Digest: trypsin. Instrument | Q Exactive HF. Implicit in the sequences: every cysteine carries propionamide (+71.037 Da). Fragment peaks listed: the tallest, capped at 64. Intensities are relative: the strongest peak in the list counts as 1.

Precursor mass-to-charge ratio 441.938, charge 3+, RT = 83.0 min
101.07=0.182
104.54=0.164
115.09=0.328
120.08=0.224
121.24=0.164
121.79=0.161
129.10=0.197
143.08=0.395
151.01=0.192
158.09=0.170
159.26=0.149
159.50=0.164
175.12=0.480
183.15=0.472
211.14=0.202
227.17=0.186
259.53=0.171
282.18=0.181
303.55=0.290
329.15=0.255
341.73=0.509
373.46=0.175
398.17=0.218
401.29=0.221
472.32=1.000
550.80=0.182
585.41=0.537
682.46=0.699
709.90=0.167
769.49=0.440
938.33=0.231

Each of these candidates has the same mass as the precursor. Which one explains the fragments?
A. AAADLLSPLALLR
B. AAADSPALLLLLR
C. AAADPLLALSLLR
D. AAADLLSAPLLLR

A, i.e. AAADLLSPLALLR. Matched b and y ions per candidate: 9 for A, 4 for B, 4 for C and 7 for D.

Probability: 99%
Explained peaks:
mz,ion
115.09,a2
143.08,b2
158.09,y1-NH3
175.12,y1
183.15,PL-CO internal
211.14,PL internal
227.17,LL internal
282.18,PLA internal
329.15,b4
341.73,y6²⁺
401.29,y3
472.32,y4
585.41,y5
682.46,y6
769.49,y7